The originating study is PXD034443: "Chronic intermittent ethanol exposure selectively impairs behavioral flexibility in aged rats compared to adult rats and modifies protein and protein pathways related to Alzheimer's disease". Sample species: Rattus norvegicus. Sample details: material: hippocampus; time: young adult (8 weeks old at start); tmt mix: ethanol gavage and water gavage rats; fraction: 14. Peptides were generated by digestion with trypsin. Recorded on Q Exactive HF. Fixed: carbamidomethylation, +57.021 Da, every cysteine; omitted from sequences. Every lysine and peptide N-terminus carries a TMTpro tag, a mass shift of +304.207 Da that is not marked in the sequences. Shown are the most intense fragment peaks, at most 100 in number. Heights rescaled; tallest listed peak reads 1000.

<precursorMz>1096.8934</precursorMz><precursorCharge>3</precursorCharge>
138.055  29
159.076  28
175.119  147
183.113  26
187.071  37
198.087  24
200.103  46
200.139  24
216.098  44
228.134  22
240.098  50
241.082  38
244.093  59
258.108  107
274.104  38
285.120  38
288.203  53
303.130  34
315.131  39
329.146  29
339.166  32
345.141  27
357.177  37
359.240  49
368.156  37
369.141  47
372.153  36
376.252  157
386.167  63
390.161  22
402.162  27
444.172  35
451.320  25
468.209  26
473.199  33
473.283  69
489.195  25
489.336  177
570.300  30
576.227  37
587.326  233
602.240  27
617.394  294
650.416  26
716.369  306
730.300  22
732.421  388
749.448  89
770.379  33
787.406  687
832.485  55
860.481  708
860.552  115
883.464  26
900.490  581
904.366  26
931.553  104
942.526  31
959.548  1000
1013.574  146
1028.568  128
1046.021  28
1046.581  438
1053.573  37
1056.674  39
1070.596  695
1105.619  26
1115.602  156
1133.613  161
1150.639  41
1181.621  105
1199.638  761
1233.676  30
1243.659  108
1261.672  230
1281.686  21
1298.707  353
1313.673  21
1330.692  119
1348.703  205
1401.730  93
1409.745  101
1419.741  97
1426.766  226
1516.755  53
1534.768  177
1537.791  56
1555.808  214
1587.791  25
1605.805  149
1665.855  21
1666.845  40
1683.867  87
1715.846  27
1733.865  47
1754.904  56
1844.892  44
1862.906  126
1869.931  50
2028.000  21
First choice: ALQDQVSSQSADAQEQVEGLLAENNALR
Assignment confidence: 0.99
Modifications: only the fixed ones; Calculated monoisotopic mass: 3287.6554 Da; Precursor error: +0.9 ppm; Explained intensity: 94%; Protein match: GRIP1-associated protein 1 (Gripap1, Q9JHZ4)
Labelled peaks: 159.076 is int(SA), 175.119 is y1, 187.071 is int(AD), 198.087 is int(SQ-H2O), 200.103 is int(AQ), 200.139 is int(QV-CO), 216.098 is int(SQ), 228.134 is int(QV), 240.098 is int(QE-H2O), 244.093 is int(QD), 258.108 is int(QE), 274.104 is int(SAD), 285.120 is int(SSQ-H2O), 288.203 is y2, 303.130 is int(SSQ), 315.131 is int(DAQ), 329.146 is int(AQE), 345.141 is int(SADA), 357.177 is int(LQD), 359.240 is y3, 368.156 is int(QEQ-H2O), 372.153 is int(QDQ), 376.252 is b1, 386.167 is int(QEQ), 390.161 is int(SSQS), 402.162 is int(QSAD), 444.172 is int(DAQE), 473.283 is y4, 489.336 is b2, 570.300 is y5-NH3, 587.326 is y5, 617.394 is b3, 716.369 is y6, 732.421 is b4, 770.379 is y7-NH3, 787.406 is y7, 832.485 is a5, 860.481 is b5, 883.464 is y8-NH3, 900.490 is y8, 931.553 is a6, 942.526 is b6-NH3, 959.548 is b6, 1013.574 is y9, 1028.568 is b7-H2O, 1046.581 is b7, 1053.573 is y10-NH3, 1070.596 is y10, 1105.619 is a8, 1115.602 is b8-H2O, 1133.613 is b8, 1181.621 is y11-H2O, 1199.638 is y11, 1233.676 is a9, 1243.659 is b9-H2O, 1261.672 is b9, 1281.686 is y12-NH3, 1298.707 is y12, 1330.692 is b10-H2O, 1348.703 is b10, 1401.730 is b11-H2O, 1409.745 is y13-NH3, 1419.741 is b11, 1426.766 is y13, 1516.755 is b12-H2O, 1534.768 is b12, 1537.791 is y14-H2O, 1555.808 is y14, 1587.791 is b13-H2O, 1605.805 is b13, 1665.855 is y15-H2O, 1666.845 is y15-NH3, 1683.867 is y15, 1715.846 is b14-H2O, 1733.865 is b14, 1754.904 is y16, 1844.892 is b15-H2O, 1862.906 is b15, 1869.931 is y17, 2028.000 is y19